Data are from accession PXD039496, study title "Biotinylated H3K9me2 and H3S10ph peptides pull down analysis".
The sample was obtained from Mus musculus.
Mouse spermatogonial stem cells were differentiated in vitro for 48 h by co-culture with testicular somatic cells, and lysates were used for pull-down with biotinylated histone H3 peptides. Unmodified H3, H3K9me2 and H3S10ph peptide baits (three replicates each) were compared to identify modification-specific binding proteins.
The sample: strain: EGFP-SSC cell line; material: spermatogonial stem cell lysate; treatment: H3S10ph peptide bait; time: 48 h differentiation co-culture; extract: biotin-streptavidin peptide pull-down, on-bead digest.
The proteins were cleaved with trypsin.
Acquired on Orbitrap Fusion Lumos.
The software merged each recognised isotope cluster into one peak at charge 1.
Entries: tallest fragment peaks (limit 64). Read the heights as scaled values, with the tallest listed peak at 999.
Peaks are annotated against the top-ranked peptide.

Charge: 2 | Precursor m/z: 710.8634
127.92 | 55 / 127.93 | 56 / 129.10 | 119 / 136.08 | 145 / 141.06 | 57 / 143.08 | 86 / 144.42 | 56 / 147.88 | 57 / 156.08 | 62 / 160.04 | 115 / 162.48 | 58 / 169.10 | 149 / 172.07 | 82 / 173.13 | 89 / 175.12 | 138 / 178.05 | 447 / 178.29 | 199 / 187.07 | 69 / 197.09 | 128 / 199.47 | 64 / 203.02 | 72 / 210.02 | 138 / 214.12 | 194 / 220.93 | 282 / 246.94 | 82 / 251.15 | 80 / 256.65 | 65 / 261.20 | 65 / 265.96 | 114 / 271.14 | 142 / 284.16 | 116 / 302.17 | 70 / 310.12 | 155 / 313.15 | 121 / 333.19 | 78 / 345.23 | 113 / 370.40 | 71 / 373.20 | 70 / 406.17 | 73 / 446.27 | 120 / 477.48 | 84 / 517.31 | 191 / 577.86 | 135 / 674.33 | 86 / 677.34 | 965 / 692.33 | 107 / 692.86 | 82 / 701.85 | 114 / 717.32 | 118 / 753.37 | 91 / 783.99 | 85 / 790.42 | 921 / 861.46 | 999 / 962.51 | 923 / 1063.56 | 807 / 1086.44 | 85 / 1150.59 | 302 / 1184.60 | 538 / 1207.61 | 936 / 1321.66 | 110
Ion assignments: 861.46 y8, 677.34 y6, 1207.61 y12, 962.51 y9, 790.42 y7, 1063.56 y10, 1150.59 y11, 214.12 b2, 517.31 y5, 271.14 b3, 175.12 y1, 197.09 b2-NH3, 446.27 y4, 345.23 y3, 1321.66 y13, 172.07 int. NG
Best hit: VNGSTTAIC(+57.02)ATGLR (confidence 0.99)
Elemental formula: C57H101N19O21S
Theoretical neutral mass: 1419.7140 Da
Error: -1.2 ppm
Matched intensity: 58%
Bond coverage: 12 of 13
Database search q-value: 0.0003
Protein: Ubiquitin carboxyl-terminal hydrolase 3 (Usp3, Q91W36)
Position in protein: 149-162
Measured neutral mass: 1419.712 Da